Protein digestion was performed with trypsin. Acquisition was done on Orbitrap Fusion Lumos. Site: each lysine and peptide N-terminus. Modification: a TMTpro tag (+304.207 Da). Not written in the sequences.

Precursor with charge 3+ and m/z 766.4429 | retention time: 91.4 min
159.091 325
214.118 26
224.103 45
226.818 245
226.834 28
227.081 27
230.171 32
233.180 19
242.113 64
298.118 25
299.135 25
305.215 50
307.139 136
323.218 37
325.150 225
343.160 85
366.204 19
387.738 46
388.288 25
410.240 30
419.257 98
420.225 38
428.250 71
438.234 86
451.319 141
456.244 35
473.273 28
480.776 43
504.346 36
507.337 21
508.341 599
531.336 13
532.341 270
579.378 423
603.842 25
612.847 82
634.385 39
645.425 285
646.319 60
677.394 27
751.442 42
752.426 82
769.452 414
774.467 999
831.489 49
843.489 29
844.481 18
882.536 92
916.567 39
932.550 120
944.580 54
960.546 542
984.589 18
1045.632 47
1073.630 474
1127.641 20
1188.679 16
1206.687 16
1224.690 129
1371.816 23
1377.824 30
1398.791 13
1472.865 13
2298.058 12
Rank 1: NLIEWLPGSTIW(+3.99)AGK (90%)
Molecular formula: C95[13C]14H171N21[15N]4O28 | Theoretical neutral mass: 2296.3076 Da | Precursor error: -0.3 ppm | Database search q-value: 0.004 | Measured neutral mass: 2296.307 Da
Ions assigned: 159.09 Imm-W, 224.10 int. PGS-18, 242.11 int. PGS, 305.22 intact tag, 343.16 int. PGST, 419.26 b1, 451.32 y1, 456.24 int. PGSTI, 504.35 a2, 508.34 y2, 532.34 b2, 579.38 y3, 603.84 y9-18(2+), 612.85 y9(2+), 645.43 b3, 646.32 int. PGSTIW(+3.99), 751.44 y4-18, 752.43 y4-17, 769.45 y4, 774.47 b4, 882.54 y5, 932.55 a5, 960.55 b5, 1045.63 a6, 1073.63 b6, 1127.64 y8, 1206.69 y9-18, 1224.69 y9